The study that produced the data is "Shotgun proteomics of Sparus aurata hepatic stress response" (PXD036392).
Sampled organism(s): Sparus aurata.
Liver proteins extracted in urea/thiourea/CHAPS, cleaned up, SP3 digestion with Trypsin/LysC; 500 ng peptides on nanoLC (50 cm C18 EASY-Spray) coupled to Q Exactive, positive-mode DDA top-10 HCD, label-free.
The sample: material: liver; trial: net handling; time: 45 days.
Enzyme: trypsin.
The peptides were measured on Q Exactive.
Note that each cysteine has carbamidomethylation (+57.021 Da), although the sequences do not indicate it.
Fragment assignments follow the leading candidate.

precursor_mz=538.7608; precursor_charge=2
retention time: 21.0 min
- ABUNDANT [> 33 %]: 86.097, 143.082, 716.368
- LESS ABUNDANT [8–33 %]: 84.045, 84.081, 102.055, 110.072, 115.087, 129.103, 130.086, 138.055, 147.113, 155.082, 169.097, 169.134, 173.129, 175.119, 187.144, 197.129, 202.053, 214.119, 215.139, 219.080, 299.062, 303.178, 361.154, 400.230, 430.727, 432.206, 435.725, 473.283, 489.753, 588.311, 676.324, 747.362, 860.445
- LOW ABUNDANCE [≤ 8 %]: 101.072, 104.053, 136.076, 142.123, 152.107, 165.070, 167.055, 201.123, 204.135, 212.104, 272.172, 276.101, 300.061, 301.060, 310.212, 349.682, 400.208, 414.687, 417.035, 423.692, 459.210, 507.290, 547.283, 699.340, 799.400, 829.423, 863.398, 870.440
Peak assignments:
ion	m/z
y(1)	175.119
y(2)	303.178
y(4)	473.283
y(5)	588.311
y(6)	716.368
y(7)	863.398
y(7)++	432.206
b(2)	143.082
b(3)	214.119
b(4)	361.154
y(6)-NH3	699.340
y(6)-H2O++	349.682
y(7)-CH4SO++	400.208
y(7)-NH3++	423.692
y(8)-CH4SO	870.440
y(8)-NH3++	459.210
a(2)	115.087
internal AM[Oxidation]	219.080
internal M[Oxidation]Q	276.101
immonium Q-NH3	84.045
immonium L/I	86.097
immonium Q	101.072
immonium M	104.053
Top hit: AAAM[Oxidation]QDGLQR (prob. 99%)
Chemical formula: C42H73N15O16S
Matched intensity: 50%
Bonds covered: 7 of 9
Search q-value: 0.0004
Protein: Formimidoyltransferase-cyclodeaminase (FTCD, A0A671YZ77)
Protein positions: 436-445
Protein's organism: Sparus aurata
Precursor neutral mass: 1075.507 Da